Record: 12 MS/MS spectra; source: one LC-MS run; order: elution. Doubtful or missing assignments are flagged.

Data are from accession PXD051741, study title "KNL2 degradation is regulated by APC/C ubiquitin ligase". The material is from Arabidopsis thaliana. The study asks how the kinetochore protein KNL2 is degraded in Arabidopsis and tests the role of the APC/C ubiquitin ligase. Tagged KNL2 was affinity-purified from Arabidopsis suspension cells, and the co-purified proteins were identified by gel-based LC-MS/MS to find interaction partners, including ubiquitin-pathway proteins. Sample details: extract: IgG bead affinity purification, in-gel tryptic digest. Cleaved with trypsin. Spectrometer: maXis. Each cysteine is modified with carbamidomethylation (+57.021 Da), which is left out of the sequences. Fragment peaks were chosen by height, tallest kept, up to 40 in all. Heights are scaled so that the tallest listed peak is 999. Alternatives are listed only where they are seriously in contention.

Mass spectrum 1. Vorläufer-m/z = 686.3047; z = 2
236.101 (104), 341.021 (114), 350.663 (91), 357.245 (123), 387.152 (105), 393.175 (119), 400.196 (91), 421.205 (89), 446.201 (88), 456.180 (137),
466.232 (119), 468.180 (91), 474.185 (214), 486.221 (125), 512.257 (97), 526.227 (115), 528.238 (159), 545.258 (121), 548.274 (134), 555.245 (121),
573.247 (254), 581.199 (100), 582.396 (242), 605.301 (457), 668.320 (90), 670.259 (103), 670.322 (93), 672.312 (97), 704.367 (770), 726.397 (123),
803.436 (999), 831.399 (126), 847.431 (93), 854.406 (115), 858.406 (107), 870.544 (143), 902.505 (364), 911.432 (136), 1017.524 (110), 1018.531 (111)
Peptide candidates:
#1 M[+15.9949]GGQAGADQFVM[+15.9949]K, 0.60
Observed mass: 1370.595 Da
Ion assignments: 847.431 [y8-64], 854.406 [y7], 911.432 [y8]

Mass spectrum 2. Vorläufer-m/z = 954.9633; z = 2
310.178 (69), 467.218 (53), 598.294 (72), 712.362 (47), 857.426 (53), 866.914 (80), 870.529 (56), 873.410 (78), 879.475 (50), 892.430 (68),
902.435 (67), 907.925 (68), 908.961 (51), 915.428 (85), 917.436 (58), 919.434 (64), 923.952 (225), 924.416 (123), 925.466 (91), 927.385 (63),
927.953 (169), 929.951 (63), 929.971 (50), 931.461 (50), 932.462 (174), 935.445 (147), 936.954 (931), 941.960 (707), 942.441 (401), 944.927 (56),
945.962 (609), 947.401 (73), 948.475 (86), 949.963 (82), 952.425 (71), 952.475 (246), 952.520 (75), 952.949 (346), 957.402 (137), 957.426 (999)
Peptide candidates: none found
Observed mass: 1907.912 Da

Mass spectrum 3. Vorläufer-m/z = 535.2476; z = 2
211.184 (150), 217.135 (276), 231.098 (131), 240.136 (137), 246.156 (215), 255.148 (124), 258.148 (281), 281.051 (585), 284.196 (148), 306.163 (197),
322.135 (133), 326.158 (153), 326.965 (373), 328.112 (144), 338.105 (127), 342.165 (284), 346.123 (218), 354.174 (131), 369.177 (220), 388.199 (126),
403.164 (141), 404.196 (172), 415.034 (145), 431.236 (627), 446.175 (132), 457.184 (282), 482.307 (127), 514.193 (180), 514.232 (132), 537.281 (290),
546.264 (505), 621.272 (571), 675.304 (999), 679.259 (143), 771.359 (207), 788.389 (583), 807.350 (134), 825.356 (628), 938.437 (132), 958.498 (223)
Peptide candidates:
#1 MLGFSEEEK, 0.75
Observed mass: 1068.481 Da
Ion assignments: 217.135 [a2], 258.148 [y2-18], 621.272 [y5], 807.350 [y7-18], 825.356 [y7], 938.437 [y8]

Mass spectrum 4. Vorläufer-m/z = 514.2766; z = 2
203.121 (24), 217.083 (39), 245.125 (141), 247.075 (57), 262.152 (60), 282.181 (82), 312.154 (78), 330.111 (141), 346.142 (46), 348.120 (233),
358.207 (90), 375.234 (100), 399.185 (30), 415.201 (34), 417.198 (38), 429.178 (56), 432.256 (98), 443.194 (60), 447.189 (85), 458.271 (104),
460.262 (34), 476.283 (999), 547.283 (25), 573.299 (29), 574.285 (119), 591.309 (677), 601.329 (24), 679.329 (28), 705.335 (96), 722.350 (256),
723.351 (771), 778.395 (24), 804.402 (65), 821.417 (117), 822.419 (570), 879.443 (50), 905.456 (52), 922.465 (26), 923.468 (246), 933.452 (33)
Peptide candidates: no reliable match
Observed mass: 1026.539 Da

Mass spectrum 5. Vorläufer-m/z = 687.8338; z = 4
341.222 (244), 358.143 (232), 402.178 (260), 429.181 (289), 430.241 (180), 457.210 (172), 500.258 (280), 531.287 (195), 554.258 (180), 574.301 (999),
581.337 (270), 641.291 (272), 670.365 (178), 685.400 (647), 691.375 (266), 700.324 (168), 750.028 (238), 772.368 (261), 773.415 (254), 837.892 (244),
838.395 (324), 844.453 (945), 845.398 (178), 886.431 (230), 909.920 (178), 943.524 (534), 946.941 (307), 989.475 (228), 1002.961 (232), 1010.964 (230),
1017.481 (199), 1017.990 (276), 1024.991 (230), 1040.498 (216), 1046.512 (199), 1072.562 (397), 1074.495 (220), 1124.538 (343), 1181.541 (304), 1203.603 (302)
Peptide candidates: no peptide assigned
Observed mass: 2747.306 Da
Part of the spectrum fits: APMEVAEITSAPR [z=2] - 429.181 [b4], 430.241 [y4], 531.287 [y5], 773.415 [y7], 844.453 [y8], 943.524 [y9], 1072.562 [y10], 1203.603 [y11]

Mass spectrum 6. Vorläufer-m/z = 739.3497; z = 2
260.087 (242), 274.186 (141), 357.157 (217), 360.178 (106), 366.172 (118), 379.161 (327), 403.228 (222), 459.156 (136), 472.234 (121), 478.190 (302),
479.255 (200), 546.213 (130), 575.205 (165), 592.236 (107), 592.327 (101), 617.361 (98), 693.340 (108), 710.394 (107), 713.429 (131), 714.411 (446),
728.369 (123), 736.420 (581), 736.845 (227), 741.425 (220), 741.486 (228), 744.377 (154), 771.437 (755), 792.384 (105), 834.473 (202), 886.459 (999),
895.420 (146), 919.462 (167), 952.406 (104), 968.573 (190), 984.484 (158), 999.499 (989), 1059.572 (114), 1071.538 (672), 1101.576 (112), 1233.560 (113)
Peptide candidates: not identified
Observed mass: 1476.685 Da

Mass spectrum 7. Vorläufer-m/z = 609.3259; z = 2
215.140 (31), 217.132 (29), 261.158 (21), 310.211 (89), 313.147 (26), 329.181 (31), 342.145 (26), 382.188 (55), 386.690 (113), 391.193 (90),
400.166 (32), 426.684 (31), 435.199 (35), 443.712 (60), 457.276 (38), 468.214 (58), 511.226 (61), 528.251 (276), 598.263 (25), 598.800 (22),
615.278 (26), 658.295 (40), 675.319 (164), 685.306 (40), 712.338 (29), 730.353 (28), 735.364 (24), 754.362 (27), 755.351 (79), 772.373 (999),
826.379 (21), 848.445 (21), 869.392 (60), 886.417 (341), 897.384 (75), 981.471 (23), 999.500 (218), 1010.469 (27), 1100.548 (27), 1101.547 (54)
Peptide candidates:
#1 IDEQIEVIMK, 0.60
Observed mass: 1216.637 Da
Ion assignments: 468.214 [b4-18]

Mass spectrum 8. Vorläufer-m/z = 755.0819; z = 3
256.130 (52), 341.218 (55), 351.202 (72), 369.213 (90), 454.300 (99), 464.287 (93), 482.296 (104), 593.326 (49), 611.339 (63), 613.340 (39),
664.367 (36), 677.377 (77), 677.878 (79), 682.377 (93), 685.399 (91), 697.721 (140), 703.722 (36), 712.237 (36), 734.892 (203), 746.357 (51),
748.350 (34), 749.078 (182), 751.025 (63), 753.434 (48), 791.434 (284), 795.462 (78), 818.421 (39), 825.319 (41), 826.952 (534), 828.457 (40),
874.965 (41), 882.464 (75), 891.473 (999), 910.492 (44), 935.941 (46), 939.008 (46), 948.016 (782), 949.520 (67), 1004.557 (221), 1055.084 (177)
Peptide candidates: not identified
Observed mass: 2262.224 Da

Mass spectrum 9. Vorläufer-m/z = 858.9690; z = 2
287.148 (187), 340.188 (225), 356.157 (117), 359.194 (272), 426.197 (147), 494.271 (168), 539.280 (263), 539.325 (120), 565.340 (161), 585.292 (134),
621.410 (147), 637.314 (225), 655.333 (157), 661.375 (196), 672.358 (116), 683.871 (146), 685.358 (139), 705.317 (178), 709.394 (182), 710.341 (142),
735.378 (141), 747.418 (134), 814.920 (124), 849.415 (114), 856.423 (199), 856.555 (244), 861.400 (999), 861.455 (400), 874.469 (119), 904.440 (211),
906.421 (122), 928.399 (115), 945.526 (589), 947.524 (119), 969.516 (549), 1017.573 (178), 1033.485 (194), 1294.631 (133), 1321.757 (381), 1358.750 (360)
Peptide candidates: none found
Observed mass: 1715.923 Da

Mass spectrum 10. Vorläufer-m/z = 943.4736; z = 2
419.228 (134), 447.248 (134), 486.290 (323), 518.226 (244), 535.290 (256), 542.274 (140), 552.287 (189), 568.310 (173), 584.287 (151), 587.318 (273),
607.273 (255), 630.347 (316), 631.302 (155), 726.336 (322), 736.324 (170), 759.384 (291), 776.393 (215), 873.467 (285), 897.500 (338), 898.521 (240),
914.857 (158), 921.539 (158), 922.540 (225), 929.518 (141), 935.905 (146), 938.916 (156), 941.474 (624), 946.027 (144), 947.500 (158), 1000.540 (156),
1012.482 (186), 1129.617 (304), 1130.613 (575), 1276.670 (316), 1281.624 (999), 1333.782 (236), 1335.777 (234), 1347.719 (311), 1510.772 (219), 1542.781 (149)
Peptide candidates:
#1 GTSVFLPTATYPMFPEK, 0.60
Observed mass: 1884.933 Da
Ion assignments: 587.318 [b6-18], 1012.482 [y8], 1281.624 [y11]
Probably co-isolated: EAATYAFGSILEGPTIDK [z=2] - 607.273 [b6], 630.347 [y6], 759.384 [y7], 1129.617 [y11], 1276.670 [y12], 1347.719 [y13], 1510.772 [y14]

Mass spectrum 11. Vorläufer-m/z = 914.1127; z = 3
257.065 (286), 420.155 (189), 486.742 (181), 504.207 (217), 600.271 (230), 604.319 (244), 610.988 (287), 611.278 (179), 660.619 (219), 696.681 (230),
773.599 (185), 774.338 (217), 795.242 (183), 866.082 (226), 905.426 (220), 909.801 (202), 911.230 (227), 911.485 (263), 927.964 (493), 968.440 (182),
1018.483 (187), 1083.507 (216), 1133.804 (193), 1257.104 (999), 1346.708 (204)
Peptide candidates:
#1 NIDHVGEGSDQKKNSISGNSINVDGR, 0.60
Observed mass: 2739.316 Da
Ion assignments: 504.207 [b10-17^2], 905.426 [b17^2], 1018.483 [y10], 1257.104 [y24^2]

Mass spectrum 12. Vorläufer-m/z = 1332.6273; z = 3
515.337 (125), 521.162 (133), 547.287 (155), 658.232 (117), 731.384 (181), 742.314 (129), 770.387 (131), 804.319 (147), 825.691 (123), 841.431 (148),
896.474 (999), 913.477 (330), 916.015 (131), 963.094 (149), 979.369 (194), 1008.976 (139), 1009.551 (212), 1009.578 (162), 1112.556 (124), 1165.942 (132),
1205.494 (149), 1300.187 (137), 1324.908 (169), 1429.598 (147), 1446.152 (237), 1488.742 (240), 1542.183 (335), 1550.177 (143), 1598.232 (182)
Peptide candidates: no reliable match
Observed mass: 3994.860 Da